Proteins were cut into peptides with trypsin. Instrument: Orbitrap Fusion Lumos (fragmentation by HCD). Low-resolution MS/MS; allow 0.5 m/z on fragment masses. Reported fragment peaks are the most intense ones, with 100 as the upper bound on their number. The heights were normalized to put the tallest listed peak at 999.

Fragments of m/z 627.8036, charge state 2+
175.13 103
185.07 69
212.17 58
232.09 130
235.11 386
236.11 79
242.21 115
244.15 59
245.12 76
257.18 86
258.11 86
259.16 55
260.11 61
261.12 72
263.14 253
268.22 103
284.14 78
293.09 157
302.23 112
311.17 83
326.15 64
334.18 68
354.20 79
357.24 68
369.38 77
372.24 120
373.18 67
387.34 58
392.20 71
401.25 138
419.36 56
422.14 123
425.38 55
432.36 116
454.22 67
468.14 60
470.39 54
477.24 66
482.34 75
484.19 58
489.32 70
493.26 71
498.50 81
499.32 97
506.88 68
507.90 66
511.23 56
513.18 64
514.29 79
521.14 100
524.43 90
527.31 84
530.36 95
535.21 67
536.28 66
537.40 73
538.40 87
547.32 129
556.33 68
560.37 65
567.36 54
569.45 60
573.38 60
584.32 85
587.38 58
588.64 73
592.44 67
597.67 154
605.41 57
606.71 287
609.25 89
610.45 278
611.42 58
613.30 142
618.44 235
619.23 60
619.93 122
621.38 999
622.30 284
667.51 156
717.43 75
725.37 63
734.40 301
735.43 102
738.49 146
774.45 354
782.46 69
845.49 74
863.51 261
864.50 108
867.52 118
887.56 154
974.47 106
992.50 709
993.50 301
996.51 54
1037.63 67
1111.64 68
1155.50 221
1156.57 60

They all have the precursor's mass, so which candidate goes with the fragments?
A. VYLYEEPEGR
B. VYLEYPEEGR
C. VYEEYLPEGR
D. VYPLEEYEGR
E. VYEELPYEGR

Result: E, VYEELPYEGR. The matched b and y ions number 6 for A, 6 for B, 10 for C, 7 for D and 13 for E.

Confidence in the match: 0.99
Fragment annotation:
175.13	y1
232.09	y2
621.38	y5
311.17	y5^2+
734.40	y6
863.51	y7
432.36	y7^2+
992.50	y8
1155.50	y9
263.14	b2
392.20	b3
521.14	b4
717.43	y6-17
845.49	y7-18
974.47	y8-18
245.12	b2-18
235.11	a2
493.26	a4
622.30	y5 iso1
735.43	y6 iso1
864.50	y7 iso1
993.50	y8 iso1
1156.57	y9 iso1